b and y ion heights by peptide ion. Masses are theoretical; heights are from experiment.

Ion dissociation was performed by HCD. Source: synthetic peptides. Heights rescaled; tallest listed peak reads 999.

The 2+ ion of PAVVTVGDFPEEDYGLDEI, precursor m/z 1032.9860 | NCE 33
132.102, 78 (y1)
169.097, 548 (b2)
261.145, 59 (y2)
268.166, 999 (b3)
367.234, 526 (b4)
376.171, 83 (y3)
468.282, 333 (b5)
489.255, 18 (y4)
546.277, 23 (y5)
567.350, 152 (b6)
624.372, 44 (b7)
709.340, 55 (y6)
739.398, 373 (b8)
886.467, 223 (b9)
1112.562, 45 (b11)
1179.505, 124 (y10)
1241.605, 30 (b12)
1326.574, 19 (y11)
1356.632, 183 (b13)
1576.717, 14 (b15)

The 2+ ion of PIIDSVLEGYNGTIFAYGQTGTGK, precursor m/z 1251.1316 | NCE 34
147.113, 176 (y1)
204.134, 171 (y2)
211.144, 999 (b2)
305.182, 188 (y3)
324.228, 278 (b3)
362.203, 409 (y4)
439.255, 760 (b4)
463.251, 521 (y5)
526.287, 317 (b5)
625.356, 235 (b6)
648.331, 665 (y7)
811.394, 458 (y8)
882.415, 387 (y17^2+)
882.432, 387 (y9)
1029.500, 301 (y10)
1300.653, 186 (y13)
1634.781, 173 (y16)

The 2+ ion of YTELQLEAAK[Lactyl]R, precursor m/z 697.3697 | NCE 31
175.119, 990 (y1)
265.118, 629 (b2)
375.235, 336 (y2)
394.161, 330 (b3)
446.272, 138 (y3)
500.793, 144 (y8^2+)
507.245, 168 (b4)
517.309, 243 (y4)
565.314, 16 (y9^2+)
635.304, 21 (b5)
646.352, 999 (y5)
759.436, 756 (y6)
877.430, 49 (b7)
887.495, 579 (y7)
1000.579, 281 (y8)
1019.504, 38 (b9)
1129.621, 148 (y9)